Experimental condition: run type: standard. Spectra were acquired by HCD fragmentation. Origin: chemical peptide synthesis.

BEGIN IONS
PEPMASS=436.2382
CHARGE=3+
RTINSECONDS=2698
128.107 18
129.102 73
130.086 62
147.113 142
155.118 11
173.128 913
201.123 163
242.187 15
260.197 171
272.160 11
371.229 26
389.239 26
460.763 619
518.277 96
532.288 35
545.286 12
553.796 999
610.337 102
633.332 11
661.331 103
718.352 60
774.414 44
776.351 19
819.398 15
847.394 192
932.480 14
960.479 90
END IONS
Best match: SLADIRFDEIK
Posterior probability: 99%
Chemical formula: C58H95N15O19
Monoisotopic mass: 1305.6929 Da
Mass error: -0.1 ppm
Matched intensity: 86%
Bonds covered: 7 of 10
Peak assignments: [(553.796, "y9²⁺"), (173.128, "a2"), (460.763, "y7²⁺"), (260.197, "y2"), (201.123, "b2"), (147.113, "y1"), (610.337, "y10²⁺"), (518.277, "y8²⁺"), (129.102, "y1-H2O"), (130.086, "y1-NH3"), (532.288, "int(DIRF)"), (389.239, "y3"), (371.229, "y3-H2O"), (242.187, "y2-H2O"), (545.286, "y9-NH3²⁺"), (272.160, "b3")]